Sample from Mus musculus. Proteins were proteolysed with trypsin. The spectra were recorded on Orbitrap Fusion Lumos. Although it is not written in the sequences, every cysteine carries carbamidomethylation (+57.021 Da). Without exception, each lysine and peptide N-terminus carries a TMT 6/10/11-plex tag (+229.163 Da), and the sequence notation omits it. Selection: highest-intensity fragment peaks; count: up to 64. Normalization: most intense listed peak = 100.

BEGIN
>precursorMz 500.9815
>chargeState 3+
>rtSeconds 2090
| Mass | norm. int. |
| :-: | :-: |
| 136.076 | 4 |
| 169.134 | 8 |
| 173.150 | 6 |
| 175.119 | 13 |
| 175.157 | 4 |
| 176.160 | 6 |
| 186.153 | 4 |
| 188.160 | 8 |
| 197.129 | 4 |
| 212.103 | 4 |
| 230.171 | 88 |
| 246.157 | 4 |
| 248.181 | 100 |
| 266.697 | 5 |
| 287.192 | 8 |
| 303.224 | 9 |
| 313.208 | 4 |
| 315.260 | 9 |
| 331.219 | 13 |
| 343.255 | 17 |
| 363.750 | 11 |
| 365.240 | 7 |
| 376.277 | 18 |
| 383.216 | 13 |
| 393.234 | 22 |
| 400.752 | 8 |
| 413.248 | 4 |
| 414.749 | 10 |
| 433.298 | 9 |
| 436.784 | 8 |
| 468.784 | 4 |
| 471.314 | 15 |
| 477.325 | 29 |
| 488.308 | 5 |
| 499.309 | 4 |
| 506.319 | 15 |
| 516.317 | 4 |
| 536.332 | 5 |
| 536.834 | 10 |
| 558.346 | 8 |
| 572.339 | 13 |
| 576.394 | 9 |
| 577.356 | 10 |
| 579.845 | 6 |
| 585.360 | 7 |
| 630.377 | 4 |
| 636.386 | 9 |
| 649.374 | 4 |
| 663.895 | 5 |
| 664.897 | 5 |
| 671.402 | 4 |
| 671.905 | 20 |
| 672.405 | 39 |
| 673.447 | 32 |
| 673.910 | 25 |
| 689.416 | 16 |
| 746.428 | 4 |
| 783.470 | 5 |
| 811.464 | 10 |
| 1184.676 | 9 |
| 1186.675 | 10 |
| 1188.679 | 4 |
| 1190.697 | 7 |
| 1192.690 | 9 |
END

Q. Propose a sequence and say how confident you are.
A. LQSNRPVTK
Probability: 0.99

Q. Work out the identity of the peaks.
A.
230.17,intact tag
315.26,a(1)
343.26,b(1)
376.28,y(1)
414.75,b(5)^2
471.31,b(2)
477.33,y(2)
558.35,b(3)
576.39,y(3)
579.85,y(8)^2
673.45,y(4)
811.46,b(5)-NH3

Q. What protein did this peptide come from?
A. EG331392 protein (Gm5124, B2RQA0), residues 68 to 76.

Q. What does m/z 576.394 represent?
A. mz=576.394; ion=y(3); description=the last 3 residues (VTK), charge 1+

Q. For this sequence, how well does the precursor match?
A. Theoretical m/z 500.9803; mass error +2.5 ppm.